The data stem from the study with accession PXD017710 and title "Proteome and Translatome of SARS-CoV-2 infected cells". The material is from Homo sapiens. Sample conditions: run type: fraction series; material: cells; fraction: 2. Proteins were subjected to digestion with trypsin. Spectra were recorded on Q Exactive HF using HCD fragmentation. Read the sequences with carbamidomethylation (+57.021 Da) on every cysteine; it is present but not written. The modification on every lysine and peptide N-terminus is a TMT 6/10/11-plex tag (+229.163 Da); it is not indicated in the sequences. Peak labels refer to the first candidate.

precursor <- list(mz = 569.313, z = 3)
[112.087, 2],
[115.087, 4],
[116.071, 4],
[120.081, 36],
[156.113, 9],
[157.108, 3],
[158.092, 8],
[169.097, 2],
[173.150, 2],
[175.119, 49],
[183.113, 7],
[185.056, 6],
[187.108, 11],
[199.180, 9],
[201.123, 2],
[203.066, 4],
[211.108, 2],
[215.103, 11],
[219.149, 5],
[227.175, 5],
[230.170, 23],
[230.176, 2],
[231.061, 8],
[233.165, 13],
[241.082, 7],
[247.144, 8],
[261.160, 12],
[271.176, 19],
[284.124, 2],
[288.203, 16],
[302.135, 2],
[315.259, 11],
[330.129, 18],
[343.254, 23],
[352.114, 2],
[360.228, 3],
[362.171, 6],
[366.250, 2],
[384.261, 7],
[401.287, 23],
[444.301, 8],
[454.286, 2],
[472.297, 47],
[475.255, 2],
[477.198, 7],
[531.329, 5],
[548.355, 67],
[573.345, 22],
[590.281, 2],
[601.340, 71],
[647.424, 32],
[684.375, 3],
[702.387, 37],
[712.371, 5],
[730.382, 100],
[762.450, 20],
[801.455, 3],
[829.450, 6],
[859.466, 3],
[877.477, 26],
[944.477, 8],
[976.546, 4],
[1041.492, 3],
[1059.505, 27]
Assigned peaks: 175.119 is y1 | 288.203 is y2 | 401.287 is y3 | 548.355 is y4 | 647.424 is y5 | 762.450 is y6 | 877.477 is y7 | 976.546 is y8 | 343.254 is b1 | 472.297 is b2 | 601.340 is b3 | 730.382 is b4 | 829.450 is b5 | 944.477 is b6 | 1059.505 is b7 | 157.108 is y1-H2O | 158.092 is y1-NH3 | 271.176 is y2-NH3 | 384.261 is y3-NH3 | 531.329 is y4-NH3 | 859.466 is y7-H2O | 454.286 is b2-H2O | 712.371 is b4-H2O | 1041.492 is b7-H2O | 315.259 is a1 | 444.301 is a2 | 573.345 is a3 | 702.387 is a4 | 801.455 is a5 | 187.108 is internal VD-CO | 199.180 is internal LI-CO | 203.066 is internal DD-CO | 215.103 is internal VD | 219.149 is internal VF-CO | 227.175 is internal LI | 231.061 is internal DD | 233.165 is internal FL-CO | 247.144 is internal VF | 261.160 is internal FL | 330.129 is internal VDD | 360.228 is internal VFL | 362.171 is internal DVF | 475.255 is internal DVFL | 477.198 is internal DDVF | 112.087 is immonium R-NH3 | 120.081 is immonium F | 230.170 is whole tag
Possible sequences:
* LEEEVDDVFLIR (99%)
Modifications: only the fixed ones
Formula: C74[13C]4H125N16[15N]O25
Intensity explained: 93%
Cleavages seen: 11 of 11
Protein: G-rich sequence factor 1 (GRSF1, Q12849)
Observed mass: 1704.917 Da